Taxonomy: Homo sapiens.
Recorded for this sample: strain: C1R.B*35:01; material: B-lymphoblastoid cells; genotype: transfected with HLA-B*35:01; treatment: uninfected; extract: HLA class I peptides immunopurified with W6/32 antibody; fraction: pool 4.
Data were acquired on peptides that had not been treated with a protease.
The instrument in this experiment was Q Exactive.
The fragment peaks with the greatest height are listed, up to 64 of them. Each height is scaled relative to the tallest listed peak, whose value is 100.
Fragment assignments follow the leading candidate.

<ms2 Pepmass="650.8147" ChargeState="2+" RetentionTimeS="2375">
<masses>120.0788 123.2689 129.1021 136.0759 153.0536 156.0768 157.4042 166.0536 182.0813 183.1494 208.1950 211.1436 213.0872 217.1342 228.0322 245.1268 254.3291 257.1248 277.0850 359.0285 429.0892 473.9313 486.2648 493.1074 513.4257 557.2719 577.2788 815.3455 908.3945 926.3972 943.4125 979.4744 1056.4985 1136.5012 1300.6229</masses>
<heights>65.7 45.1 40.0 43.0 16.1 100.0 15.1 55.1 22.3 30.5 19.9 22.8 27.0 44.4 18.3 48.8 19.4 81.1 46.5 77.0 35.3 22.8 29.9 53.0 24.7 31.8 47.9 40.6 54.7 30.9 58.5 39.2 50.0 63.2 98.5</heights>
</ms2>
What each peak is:
| m/z | ion |
|---|---|
| 156.0768 | y1 |
| 257.1248 | y2 |
| 557.2719 | y5 |
| 815.3455 | y7 |
| 943.4125 | y8 |
| 1056.4985 | y9 |
| 577.2788 | y10++ |
| 245.1268 | b2 |
| 217.1342 | a2 |
| 1300.6229 | parent |
| 183.1494 | PL-CO internal |
| 211.1436 | PL internal |
| 120.0788 | immonium F |
Plausible peptides:
1. FPLQEENSVTH [near certain, 99%]
PTMs: none | Formula: C57H85N15O20 | Calculated monoisotopic mass: 1299.6095 Da | Error: +4.1 ppm | Matched intensity: 47% | Backbone bonds with an ion: 7 of 10 | Species: Homo sapiens | Observed mass: 1299.615 Da | Residues the ladder does not order: N7-V9